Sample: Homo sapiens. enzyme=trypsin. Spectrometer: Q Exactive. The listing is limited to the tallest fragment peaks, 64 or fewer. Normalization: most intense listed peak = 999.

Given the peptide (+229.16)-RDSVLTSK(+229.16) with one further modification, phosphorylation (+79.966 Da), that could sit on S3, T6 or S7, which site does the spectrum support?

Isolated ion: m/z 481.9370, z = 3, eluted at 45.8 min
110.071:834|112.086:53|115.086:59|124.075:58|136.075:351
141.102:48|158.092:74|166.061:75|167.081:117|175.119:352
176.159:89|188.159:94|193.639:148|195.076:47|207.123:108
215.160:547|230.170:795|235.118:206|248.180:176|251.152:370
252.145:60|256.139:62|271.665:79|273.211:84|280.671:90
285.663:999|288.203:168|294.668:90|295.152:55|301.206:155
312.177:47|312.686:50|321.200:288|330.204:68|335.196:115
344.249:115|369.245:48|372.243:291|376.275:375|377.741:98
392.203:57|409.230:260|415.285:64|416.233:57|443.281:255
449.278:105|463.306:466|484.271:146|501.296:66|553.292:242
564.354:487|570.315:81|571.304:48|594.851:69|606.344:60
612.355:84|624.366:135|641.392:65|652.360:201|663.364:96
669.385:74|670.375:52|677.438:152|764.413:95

The modification is located at S3, i.e. (+229.16)-RDS(+79.97)VLTSK(+229.16). A modification at S3 accounts for y3 at 564.354 and y4 at 677.438, whereas one at T6 does not. Placement on S3 fits y2 at 463.306, y3 at 564.354 and y4 at 677.438; placement on S7 does not.

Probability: 0.99
Fragment assignments: 285.663 [b3-98^2], 230.170 [cleaved tag], 564.354 [y3], 463.306 [y2], 376.275 [y1], 251.152 [b2^2], 677.438 [y4], 193.639 [b1^2], 484.271 [b2-17], 335.196 [b4-98^2], 449.278 [precursor-98^3], 570.315 [b3-98], 669.385 [b4-98], 501.296 [b2], 112.086 [imm. R-17]